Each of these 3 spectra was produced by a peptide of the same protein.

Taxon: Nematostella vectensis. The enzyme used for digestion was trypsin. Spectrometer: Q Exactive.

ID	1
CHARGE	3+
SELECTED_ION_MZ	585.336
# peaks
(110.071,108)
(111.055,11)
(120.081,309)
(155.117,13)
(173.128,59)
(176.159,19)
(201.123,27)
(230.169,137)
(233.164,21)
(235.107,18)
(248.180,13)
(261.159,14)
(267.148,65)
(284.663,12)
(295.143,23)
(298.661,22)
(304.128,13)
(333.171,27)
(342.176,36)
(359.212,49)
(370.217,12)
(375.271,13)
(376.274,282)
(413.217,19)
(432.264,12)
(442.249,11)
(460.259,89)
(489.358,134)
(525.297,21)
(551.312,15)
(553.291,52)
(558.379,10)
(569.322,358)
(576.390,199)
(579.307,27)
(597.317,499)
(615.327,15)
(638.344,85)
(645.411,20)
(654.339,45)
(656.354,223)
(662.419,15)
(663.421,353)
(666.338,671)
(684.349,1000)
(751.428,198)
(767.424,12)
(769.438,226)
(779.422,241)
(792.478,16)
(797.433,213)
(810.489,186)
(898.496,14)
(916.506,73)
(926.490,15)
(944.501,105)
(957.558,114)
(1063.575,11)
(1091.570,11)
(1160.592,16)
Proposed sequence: [TMT6plex]-ETHSIFFSSLK[TMT6plex]
Assignment confidence: almost certain, 99%
Matched peaks: 110.071: imm H | 120.081: imm F | 173.128: SI-28 internal | 201.123: SI internal | 230.169: intact tag | 233.164: IF-28 internal | 235.107: FS internal | 261.159: IF internal | 267.148: FF-28 internal | 295.143: FF internal | 359.212: b1 | 376.274: y1 | 432.264: a2 | 442.249: b2-18 | 460.259: b2 | 489.358: y2 | 558.379: y3-18 | 569.322: a3 | 576.390: y3 | 579.307: b3-18 | 597.317: b3 | 645.411: y4-18 | 656.354: a4 | 663.421: y4 | 666.338: b4-18 | 684.349: b4 | 769.438: a5 | 779.422: b5-18 | 792.478: y5-18 | 797.433: b5 | 810.489: y5 | 916.506: a6 | 926.490: b6-18 | 944.501: b6 | 957.558: y6 | 1063.575: a7 | 1091.570: b7 | 1160.592: b8-18

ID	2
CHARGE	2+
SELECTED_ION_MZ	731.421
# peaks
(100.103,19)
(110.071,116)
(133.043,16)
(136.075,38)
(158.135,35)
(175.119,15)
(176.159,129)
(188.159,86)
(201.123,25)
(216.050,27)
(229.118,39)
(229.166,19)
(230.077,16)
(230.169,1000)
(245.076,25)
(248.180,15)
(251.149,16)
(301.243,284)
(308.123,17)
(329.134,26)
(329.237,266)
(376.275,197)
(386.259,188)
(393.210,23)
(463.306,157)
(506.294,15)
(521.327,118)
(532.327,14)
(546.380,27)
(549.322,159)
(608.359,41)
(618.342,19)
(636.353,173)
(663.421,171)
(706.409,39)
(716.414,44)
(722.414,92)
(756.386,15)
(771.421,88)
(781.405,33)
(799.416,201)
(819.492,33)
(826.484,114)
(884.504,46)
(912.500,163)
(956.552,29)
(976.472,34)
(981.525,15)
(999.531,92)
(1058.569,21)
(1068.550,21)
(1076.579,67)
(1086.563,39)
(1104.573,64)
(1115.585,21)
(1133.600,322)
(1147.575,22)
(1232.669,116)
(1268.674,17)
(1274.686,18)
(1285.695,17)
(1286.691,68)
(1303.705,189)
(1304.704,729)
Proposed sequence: [TMT6plex]-VGYSYLSSK[TMT6plex]
Assignment confidence: almost certain, 99%
Matched peaks: 136.075: imm Y | 201.123: LS internal | 230.169: intact tag | 301.243: a1 | 308.123: GYS internal | 329.237: b1 | 376.275: y1 | 386.259: b2 | 463.306: y2 | 521.327: a3 | 532.327: y3-18 | 549.322: b3 | 608.359: a4 | 618.342: b4-18 | 636.353: b4 | 663.421: y4 | 722.414: precursor-18^2+ | 771.421: a5 | 781.405: b5-18 | 799.416: b5 | 826.484: y5 | 884.504: a6 | 912.500: b6 | 981.525: b7-18 | 999.531: b7 | 1058.569: y7-18 | 1068.550: b8-18 | 1076.579: y7 | 1086.563: b8 | 1115.585: y8-18 | 1133.600: y8

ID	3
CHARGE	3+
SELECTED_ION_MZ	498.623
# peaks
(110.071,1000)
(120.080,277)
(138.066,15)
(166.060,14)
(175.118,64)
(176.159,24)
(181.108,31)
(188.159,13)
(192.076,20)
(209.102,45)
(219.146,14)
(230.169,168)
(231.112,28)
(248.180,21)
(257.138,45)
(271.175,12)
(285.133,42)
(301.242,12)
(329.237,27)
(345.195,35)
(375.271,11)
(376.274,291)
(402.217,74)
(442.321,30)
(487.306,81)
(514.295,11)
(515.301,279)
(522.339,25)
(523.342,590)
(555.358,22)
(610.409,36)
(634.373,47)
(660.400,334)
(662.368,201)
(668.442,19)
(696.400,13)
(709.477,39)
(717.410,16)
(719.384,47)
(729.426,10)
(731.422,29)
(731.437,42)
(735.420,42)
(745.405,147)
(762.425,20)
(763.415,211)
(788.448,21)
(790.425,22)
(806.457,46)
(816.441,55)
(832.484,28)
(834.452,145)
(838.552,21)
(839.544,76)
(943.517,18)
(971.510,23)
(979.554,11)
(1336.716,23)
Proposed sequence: [TMT6plex]-DGLFTAHFK[TMT6plex]
Assignment confidence: almost certain, 99%
Matched peaks: 110.071: imm H | 120.080: imm F | 181.108: AH-28 internal | 209.102: AH internal | 230.169: intact tag | 257.138: HF-28 internal | 285.133: HF internal | 345.195: b1 | 376.274: y1 | 402.217: b2 | 487.306: a3 | 515.301: b3 | 523.342: y2 | 634.373: a4 | 660.400: y3 | 662.368: b4 | 731.437: y4 | 735.420: a5 | 745.405: b5-18 | 763.415: b5 | 806.457: a6 | 816.441: b6-18 | 832.484: y5 | 834.452: b6 | 943.517: a7 | 971.510: b7 | 979.554: y6

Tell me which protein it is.
Dolichyl-diphosphooligosaccharide--protein glycosyltransferase 48 kDa subunit (NEMVEDRAFT_v1g186036, A7S5W3).

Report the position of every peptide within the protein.
ETHSIFFSSLK (41-51), DGLFTAHFK (356-364), VGYSYLSSK (381-389).

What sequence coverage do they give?
The peptides include 29 of the 442 residues of the protein (7%).